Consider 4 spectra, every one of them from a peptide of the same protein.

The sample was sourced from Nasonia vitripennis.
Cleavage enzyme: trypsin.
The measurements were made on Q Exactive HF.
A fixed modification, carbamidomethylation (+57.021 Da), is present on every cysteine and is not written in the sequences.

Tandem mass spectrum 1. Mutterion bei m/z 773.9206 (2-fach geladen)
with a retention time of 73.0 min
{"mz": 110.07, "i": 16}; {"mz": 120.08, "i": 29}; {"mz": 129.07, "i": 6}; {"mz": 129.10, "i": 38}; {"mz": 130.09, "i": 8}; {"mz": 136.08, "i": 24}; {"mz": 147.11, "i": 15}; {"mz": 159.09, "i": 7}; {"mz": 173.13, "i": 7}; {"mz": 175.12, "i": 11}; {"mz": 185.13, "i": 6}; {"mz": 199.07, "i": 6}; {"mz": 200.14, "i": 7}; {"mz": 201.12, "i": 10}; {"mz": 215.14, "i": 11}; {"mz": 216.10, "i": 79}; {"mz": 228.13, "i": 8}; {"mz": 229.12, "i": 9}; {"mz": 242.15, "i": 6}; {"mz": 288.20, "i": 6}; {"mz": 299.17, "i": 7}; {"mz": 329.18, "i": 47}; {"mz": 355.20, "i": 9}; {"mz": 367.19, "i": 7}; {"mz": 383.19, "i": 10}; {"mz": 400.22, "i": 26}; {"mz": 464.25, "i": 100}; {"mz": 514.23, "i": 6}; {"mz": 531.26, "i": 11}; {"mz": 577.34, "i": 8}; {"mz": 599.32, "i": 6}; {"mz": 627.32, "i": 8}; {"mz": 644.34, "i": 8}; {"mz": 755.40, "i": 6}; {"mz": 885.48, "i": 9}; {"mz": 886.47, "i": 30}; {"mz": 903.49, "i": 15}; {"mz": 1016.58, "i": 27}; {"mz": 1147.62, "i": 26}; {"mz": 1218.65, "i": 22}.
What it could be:
- TNLAMLQPTLPGYK, probability 0.99
Peak identities:
- y1, 147.11
- y3, 367.19
- y4, 464.25
- y8, 903.49
- y9, 1016.58
- y10, 1147.62
- y11, 1218.65
- b2, 216.10
- b3, 329.18
- b4, 400.22
- b5, 531.26
- b6, 644.34
- y1-H2O, 129.10
- y1-NH3, 130.09
- y8-H2O, 885.48
- y8-NH3, 886.47
- b2-NH3, 199.07
- b4-NH3, 383.19
- b5-NH3, 514.23
- int LA, 185.13
- int NL-CO, 200.14
- int TL, 215.14
- int NL, 228.13
- int LQ, 242.15
- int NLA, 299.17
- imm Y, 136.08

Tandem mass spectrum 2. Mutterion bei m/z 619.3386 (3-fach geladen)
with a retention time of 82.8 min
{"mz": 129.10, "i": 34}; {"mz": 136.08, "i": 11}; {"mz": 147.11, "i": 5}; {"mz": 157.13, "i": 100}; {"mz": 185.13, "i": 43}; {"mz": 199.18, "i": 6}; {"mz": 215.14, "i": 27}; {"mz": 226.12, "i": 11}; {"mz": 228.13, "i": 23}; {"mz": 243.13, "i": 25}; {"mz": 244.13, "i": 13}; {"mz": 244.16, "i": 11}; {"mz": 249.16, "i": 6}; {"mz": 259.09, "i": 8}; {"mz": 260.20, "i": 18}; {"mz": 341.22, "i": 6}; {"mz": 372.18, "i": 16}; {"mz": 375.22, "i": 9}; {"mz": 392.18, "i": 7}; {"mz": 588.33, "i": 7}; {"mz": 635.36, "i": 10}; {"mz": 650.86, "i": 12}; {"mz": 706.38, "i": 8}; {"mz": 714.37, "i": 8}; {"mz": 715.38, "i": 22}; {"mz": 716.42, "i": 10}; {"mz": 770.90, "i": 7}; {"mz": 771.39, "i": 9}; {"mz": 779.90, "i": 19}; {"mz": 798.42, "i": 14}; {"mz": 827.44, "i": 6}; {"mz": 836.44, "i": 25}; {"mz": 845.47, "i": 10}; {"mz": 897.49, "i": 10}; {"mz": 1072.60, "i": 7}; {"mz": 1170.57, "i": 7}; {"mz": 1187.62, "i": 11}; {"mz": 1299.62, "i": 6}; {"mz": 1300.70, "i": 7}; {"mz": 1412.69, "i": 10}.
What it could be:
- AILEELDNLEKNVDKL, probability 0.99
Peak identities:
- y2, 260.20
- y3, 375.22
- y5, 588.33
- y7, 845.47
- y9, 1072.60
- y10, 1187.62
- y11, 1300.70
- y11++, 650.86
- y12++, 715.38
- y13++, 779.90
- y14++, 836.44
- b2, 185.13
- y12-H2O++, 706.38
- y13-H2O++, 770.90
- y13-NH3++, 771.39
- y14-H2O++, 827.44
- a2, 157.13
- int LE-CO, 215.14
- int NL, 228.13
- int LE, 243.13
- int EE, 259.09
- int LEE, 372.18

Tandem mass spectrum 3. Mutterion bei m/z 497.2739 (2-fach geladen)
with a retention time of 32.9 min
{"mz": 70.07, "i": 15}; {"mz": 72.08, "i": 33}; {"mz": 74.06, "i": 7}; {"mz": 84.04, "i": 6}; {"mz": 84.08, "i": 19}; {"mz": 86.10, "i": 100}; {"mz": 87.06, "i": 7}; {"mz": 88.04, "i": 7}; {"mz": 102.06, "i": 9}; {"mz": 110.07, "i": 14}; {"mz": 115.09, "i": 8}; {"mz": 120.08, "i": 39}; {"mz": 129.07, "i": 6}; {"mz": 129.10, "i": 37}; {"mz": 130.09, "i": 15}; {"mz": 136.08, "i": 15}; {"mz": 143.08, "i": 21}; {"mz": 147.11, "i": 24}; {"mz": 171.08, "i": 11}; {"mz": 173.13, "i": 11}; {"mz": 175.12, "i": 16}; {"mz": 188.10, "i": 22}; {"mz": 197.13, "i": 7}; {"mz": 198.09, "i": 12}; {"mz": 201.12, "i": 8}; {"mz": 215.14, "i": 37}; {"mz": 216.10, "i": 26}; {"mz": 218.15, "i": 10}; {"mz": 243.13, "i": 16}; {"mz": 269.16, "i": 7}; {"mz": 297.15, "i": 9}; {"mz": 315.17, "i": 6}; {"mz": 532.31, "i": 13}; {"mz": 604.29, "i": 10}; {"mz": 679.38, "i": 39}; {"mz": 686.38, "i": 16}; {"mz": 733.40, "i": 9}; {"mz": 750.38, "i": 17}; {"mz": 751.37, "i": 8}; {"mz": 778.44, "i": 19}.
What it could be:
- NTVFTNVAK, probability 0.99
Peak identities:
- y1, 147.11
- y2, 218.15
- y5, 532.31
- y6, 679.38
- y7, 778.44
- b2, 216.10
- b3, 315.17
- y1-H2O, 129.10
- y1-NH3, 130.09
- y2-NH3, 201.12
- b2-H2O, 198.09
- b3-H2O, 297.15
- a1, 87.06
- a2, 188.10
- imm V, 72.08
- imm T, 74.06
- imm K-NH3, 84.08
- imm F, 120.08

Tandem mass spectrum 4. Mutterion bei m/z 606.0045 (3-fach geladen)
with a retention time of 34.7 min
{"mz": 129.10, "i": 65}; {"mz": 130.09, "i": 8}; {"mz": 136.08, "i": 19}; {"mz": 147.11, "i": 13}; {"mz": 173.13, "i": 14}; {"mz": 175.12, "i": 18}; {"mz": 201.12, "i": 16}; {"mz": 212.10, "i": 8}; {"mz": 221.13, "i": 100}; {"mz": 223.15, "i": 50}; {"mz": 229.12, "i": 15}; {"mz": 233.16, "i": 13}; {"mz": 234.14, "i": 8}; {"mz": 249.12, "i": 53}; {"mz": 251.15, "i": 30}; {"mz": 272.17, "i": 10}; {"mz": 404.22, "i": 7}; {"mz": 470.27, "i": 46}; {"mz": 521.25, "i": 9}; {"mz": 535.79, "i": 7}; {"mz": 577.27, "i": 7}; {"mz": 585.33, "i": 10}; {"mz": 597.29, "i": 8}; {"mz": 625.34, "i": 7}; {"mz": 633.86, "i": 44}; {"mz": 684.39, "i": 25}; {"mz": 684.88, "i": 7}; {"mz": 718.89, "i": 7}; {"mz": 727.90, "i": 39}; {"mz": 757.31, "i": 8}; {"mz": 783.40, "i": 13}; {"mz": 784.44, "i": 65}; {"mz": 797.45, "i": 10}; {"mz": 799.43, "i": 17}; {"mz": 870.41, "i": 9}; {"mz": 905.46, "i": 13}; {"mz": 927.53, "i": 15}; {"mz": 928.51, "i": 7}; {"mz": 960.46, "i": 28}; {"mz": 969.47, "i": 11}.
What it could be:
- TFISTPNKKDTIPTPR, probability 0.99
Peak identities:
- y1, 175.12
- y2, 272.17
- y4, 470.27
- y7, 799.43
- y8, 927.53
- y10++, 585.33
- y11++, 633.86
- y13++, 727.90
- y14++, 784.44
- b2, 249.12
- y11-NH3++, 625.34
- a2, 221.13
- int IS-CO, 173.13
- int IS, 201.12
- int PN, 212.10

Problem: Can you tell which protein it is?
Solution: Phosphoenolpyruvate carboxykinase [GTP] (100115526, A0A7M7G288).

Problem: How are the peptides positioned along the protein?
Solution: TFISTPNKKDTIPTPR (194-209), TNLAMLQPTLPGYK (395-408), NTVFTNVAK (458-466), AILEELDNLEKNVDKL (711-726).

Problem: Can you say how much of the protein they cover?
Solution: 8% of the sequence (55 out of 726 residues).